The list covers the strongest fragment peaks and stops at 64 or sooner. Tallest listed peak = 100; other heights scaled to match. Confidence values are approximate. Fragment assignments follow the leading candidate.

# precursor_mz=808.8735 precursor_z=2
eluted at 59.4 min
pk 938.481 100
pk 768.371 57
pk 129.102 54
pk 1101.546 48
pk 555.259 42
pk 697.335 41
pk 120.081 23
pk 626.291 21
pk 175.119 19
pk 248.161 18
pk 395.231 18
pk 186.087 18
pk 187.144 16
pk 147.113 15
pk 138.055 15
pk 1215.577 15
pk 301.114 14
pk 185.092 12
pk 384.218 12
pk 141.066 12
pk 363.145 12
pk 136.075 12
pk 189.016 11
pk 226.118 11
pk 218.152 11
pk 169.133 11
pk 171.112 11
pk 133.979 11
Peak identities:
938.481  y9
768.371  y7
129.102  y1-H2O
1101.546  y10
555.259  y4
697.335  y6
120.081  immonium F
626.291  y5
248.161  y2
395.231  y3
186.087  b2
147.113  y1
1215.577  y11
301.114  b3
136.075  immonium Y
171.112  GL internal
Top hit: ANDTNYGLAAAC(cam)FTK
Confidence: 0.99
PTMs: carbamidomethylation on C12
Theoretical neutral mass: 1615.7301 Da
Error: +1.5 ppm
Species: Dreissena polymorpha
Residues whose order the peaks leave open: A1-N2, G7-L8

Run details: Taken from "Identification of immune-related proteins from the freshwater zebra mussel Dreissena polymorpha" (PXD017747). The sample was prepared from Dreissena polymorpha. The protease used was trypsin. MS instrument: Q Exactive HF.